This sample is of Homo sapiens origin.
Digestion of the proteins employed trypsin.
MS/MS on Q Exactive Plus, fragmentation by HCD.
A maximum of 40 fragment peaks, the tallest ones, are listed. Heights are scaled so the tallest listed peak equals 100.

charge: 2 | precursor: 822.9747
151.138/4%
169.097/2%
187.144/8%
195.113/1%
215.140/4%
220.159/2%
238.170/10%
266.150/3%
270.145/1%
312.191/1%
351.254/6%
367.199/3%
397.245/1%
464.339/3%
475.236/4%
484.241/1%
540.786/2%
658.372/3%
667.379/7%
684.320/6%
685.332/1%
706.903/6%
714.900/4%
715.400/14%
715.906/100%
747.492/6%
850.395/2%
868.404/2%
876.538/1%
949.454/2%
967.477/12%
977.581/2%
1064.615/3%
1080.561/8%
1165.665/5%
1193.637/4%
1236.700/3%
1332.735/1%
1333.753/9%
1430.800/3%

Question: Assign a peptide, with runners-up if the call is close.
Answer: TLPPATSTEPSVILSK[+4.0251] 99%

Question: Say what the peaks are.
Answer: 151.138 [y1 +K[+4.0251]] | 238.170 [y2 +S] | 351.254 [y3 +L] | 464.339 [y4 +I] | 747.492 [y7 +PSV] | 876.538 [y8 +E] | 977.581 [y9 +T] | 1064.615 [y10 +S] | 1165.665 [y11 +T] | 1236.700 [y12 +A] | 1333.753 [y13 +P] | 667.379 [y13(2+)] | 1430.800 [y14 +P] | 715.906 [y14(2+)] | 215.140 [b2 +TL] | 312.191 [b3 +P] | 220.159 [y2-18] | 658.372 [y13-18(2+)] | 706.903 [y14-18(2+)] | 187.144 [a2] | 169.097 [int PA] | 195.113 [int PP] | 266.150 [int PPA] | 270.145 [int PAT] | 367.199 [int PPAT] | 397.245 [int PSVI]

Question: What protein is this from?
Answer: Protein LYRIC (MTDH, Q86UE4), residues 511 to 526.

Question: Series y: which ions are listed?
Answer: y1, y2, y3, y4, y7, y8, y9, y10, y11, y12, y13 and y14.

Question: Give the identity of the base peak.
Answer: At m/z 715.906: y14(2+), corresponding to the last 14 residues (PPATSTEPSVILSK), charge 2+.